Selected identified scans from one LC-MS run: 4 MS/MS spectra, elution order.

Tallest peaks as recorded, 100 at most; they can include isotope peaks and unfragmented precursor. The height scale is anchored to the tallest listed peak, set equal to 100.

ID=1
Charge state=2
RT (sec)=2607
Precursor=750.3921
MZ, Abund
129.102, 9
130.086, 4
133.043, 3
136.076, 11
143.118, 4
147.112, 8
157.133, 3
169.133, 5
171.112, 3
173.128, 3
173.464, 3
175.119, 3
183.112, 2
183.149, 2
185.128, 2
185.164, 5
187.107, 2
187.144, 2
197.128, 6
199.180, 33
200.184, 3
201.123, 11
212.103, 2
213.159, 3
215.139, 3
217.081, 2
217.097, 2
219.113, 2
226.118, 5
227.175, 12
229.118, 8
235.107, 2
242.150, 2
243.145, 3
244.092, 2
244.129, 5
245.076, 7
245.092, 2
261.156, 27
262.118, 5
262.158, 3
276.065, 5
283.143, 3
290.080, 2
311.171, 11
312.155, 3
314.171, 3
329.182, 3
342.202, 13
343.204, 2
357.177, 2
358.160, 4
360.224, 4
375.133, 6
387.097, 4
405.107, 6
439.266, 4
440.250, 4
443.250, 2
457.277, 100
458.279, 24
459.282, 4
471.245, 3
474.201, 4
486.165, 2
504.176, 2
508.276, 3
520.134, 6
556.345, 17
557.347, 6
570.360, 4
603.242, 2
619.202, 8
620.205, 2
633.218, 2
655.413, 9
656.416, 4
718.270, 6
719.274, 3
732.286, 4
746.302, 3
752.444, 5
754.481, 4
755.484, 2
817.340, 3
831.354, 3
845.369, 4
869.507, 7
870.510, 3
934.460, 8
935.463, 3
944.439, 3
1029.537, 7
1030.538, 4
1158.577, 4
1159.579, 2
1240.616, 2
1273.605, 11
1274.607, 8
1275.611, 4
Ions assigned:
y1-H2O 129.102
y1-NH3 130.086
C(cam) immonium 133.043
y1 147.112
int VP-CO 169.133
int VP 197.128
a2 199.180
a2 isotope 200.184
int LD-CO 201.123
int DE-CO 217.081
b2 227.175
int LD 229.118
y2-H2O 243.145
y2-NH3 244.129
int DE 245.076
y2 261.156
y2 isotope 262.158
int C(cam)D 276.065
int EC(cam) 290.080
int PVN 311.171
int DVV 314.171
b3 342.202
b3 isotope 343.204
int LDE 358.160
y3 360.224
int C(cam)DV 375.133
int DEC(cam)-H2O 387.097
int DEC(cam) 405.107
y4-H2O 439.266
y4-NH3 440.250
a4 443.250
y4 457.277
y4 isotope 458.279
y4 2nd isotope 459.282
b4 471.245
int C(cam)DVV 474.201
int EC(cam)DV 504.176
int DEC(cam)D 520.134
y5 556.345
y5 isotope 557.347
y6 655.413
y6 isotope 656.416
b6 746.302
y7 754.481
y7 isotope 755.484
b7 845.369
y8 869.507
y8 isotope 870.510
b8 944.439
y9 1029.537
y9 isotope 1030.538
y10 1158.577
y10 isotope 1159.579
y11 1273.605
y11 isotope 1274.607
y11 2nd isotope 1275.611
Peptide: LLDEC(cam)DVVVPVNK [99%]
Elemental formula: C65H110N16O22S | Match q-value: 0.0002 | Precursor neutral mass: 1498.770 Da | Residues the ladder does not order: none

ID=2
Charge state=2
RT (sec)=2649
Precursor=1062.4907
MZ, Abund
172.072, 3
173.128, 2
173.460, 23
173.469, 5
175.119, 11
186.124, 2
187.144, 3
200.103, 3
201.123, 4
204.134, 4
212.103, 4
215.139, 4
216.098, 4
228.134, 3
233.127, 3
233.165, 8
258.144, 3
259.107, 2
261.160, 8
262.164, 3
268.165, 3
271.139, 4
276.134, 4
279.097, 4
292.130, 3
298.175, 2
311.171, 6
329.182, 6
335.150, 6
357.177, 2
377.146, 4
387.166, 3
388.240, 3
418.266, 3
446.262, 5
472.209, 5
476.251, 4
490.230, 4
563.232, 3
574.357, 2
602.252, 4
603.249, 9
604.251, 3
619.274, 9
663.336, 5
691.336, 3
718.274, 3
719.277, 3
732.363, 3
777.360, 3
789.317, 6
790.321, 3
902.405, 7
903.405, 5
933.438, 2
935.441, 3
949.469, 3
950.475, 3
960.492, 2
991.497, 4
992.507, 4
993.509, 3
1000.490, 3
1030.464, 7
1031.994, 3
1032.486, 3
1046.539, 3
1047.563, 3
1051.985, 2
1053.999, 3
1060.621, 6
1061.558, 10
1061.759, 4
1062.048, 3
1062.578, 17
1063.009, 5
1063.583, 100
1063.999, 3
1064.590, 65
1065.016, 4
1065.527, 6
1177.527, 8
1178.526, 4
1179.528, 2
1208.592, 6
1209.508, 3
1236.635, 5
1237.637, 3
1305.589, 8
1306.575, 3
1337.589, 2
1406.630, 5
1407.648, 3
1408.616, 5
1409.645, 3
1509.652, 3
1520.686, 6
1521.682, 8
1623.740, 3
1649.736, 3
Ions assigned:
a2 173.128
y1 175.119
b2 201.123
b3-H2O 311.171
b3 329.182
y2 335.150
y3 472.209
b4 476.251
y4 603.249
y4 isotope 604.251
y5 718.274
y6 789.317
y6 isotope 790.321
y7 902.405
y7 isotope 903.405
y8 1030.464
precursor-NH3 2+ 1053.999
y9 1177.527
y9 isotope 1178.526
y9 2nd isotope 1179.528
y10 1305.589
y11 1406.630
y12 1520.686
y12 isotope 1521.682
Peptide: LSQFQNTQFQLADMHC(cam)R [99%]
Elemental formula: C90H138N28O28S2 | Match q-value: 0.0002 | Precursor neutral mass: 2122.967 Da | Residues the ladder does not order: L1-S2

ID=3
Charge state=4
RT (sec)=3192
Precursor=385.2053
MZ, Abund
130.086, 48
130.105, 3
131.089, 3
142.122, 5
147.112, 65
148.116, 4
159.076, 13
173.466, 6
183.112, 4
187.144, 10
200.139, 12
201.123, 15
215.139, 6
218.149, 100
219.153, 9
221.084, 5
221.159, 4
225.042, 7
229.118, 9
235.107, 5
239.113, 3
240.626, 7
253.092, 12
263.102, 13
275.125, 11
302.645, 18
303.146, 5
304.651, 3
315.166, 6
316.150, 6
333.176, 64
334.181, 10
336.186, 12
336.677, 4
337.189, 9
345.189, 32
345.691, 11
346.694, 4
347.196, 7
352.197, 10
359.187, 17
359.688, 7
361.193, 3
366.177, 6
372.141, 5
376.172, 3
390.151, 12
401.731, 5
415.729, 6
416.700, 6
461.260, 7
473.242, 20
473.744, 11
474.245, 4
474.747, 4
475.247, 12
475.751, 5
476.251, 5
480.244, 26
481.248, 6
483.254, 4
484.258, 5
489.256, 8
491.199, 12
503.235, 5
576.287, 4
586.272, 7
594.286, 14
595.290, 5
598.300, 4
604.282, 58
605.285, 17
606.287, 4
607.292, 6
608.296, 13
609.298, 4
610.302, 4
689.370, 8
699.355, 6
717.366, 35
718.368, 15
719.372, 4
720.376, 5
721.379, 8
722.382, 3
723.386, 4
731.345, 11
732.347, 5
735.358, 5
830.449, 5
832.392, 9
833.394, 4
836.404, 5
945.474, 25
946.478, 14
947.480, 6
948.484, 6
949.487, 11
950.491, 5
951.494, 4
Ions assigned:
y1-NH3 130.086
y1-NH3 isotope 131.089
y1 147.112
y1 isotope 148.116
a2 187.144
y2-H2O 200.139
y2-NH3 201.123
b2 215.139
y2 218.149
y2 isotope 219.153
int DI 229.118
int FD-CO 235.107
int TH 239.113
y4 2+ 240.626
int HD 253.092
int FD 263.102
int HH 275.125
b5 2+ 302.645
b5 2+ isotope 303.146
y3-H2O 315.166
y3-NH3 316.150
y3 333.176
y3 isotope 334.181
b3 352.197
b6 2+ 359.187
b6 2+ isotope 359.688
int HDI 366.177
int THH 376.172
int HHD 390.151
b7 2+ 415.729
a4 461.260
b8 2+ 473.242
b8 2+ isotope 473.744
b8 2+ 2nd isotope 474.245
b8 2+ 3rd isotope 474.747
y4 480.244
y4 isotope 481.248
b4 489.256
int THHD 491.199
int HHDI 503.235
a5 576.287
b5-H2O 586.272
b5 604.282
b5 isotope 605.285
b5 2nd isotope 606.287
a6 689.370
b6-H2O 699.355
b6 717.366
b6 isotope 718.368
b6 2nd isotope 719.372
b7 830.449
b8 945.474
b8 isotope 946.478
b8 2nd isotope 947.480
b8 3rd isotope 948.484
Peptide: LTHHDILDLFDAK [99%]
Elemental formula: C70H108N18O21 | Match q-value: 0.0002 | Precursor neutral mass: 1536.792 Da | Residues the ladder does not order: L1-T2

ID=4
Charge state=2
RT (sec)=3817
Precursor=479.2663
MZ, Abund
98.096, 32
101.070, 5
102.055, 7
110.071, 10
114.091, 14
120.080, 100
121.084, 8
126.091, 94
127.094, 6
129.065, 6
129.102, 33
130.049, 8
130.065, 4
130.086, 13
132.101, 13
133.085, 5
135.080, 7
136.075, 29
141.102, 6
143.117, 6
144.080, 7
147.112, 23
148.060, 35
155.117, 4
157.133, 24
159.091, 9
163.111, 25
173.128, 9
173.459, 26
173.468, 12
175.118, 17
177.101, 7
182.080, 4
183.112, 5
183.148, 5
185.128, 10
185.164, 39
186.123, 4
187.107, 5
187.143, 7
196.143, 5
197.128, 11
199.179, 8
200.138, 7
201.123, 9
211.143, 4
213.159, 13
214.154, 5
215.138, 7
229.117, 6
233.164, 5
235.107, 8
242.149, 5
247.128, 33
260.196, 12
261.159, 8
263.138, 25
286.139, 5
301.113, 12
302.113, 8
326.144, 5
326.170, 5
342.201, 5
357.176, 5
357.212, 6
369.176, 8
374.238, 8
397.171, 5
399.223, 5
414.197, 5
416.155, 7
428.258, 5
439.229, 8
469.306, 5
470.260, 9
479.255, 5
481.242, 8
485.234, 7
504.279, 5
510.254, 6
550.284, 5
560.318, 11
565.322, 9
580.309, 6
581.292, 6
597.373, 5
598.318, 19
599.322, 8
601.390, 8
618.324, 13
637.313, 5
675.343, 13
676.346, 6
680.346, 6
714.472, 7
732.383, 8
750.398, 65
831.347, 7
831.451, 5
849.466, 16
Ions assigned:
a1 101.070
E immonium 102.055
y1-H2O 130.049
y1 148.060
y2-H2O 229.117
y2 247.128
b3 301.113
y3-H2O 342.201
b4-NH3 397.171
b4 414.197
precursor-H2O 2+ 470.260
b5-NH3 510.254
b6-H2O 580.309
b6-NH3 581.292
b6 598.318
b6 isotope 599.322
Peptide: QGDILAIVE [90%]
Elemental formula: C42H72N10O15 | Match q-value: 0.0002 | Precursor neutral mass: 956.518 Da | Residues the ladder does not order: Q1-D3, L5-A6

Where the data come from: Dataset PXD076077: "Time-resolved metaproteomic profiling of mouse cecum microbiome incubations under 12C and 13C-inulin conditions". Cecal microbial cells incubated anaerobically at 37 °C in 10-fold diluted Gifu medium with 4 g/l inulin or U-13C-inulin; proteins trypsin-digested; label-free DDA LC-MS/MS on Orbitrap Fusion. Proteolytic enzyme: trypsin. Which instrument and fragmentation? Orbitrap Fusion and HCD.